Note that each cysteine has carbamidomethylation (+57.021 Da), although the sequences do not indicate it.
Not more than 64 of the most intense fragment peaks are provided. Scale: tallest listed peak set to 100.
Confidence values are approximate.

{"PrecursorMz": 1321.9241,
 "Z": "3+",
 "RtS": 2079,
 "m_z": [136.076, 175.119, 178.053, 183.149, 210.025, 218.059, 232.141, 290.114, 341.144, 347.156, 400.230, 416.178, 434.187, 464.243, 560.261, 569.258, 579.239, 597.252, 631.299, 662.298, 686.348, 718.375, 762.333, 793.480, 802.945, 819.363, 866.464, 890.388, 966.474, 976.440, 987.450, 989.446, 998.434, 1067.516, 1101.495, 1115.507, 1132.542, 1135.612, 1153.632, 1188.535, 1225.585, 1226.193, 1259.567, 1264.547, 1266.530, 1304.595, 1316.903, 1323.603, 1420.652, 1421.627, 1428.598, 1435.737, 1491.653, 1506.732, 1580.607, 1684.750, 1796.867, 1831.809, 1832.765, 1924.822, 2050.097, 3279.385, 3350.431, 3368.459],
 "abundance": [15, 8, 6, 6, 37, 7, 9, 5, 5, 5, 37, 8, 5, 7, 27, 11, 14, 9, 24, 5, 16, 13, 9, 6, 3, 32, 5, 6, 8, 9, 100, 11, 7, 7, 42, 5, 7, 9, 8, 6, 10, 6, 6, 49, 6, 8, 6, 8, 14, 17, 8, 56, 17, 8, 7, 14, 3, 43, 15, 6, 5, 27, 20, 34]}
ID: GCYPIATNVGVLYADASGCYPNEAGVYNPAGMACPAGR
Posterior probability: 0.90
Other possibilities: none in contention
Modifications: only the fixed ones; Precursor mass error: +0.5 ppm; Bonds covered: 17 of 37; Residues the ladder does not order: G1-C2, Y3-A6, T7-V9, G10-V11, L12-Y20, P21-A24, G25-V26, P35-A36
Identified fragments: 987.450 [y10], 1264.547 [y12], 1831.809 [y18], 1101.495 [y11], 400.230 [y4], 819.363 [y8], 560.261 [y5], 631.299 [y6], 136.076 [immonium Y], 1420.652 [y14], 989.446 [y19-NH3++], 976.440 [b9], 762.333 [y7], 232.141 [y2], 175.119 [y1], 218.059 [b2], 1132.542 [b11], 890.388 [y9], 1115.507 [b11-NH3], 662.298 [b6], 341.144 [internal-PNE]

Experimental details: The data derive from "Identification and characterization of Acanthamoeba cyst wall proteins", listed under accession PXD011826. The sample was obtained from Acanthamoeba castellanii str. Neff. The protease here was trypsin.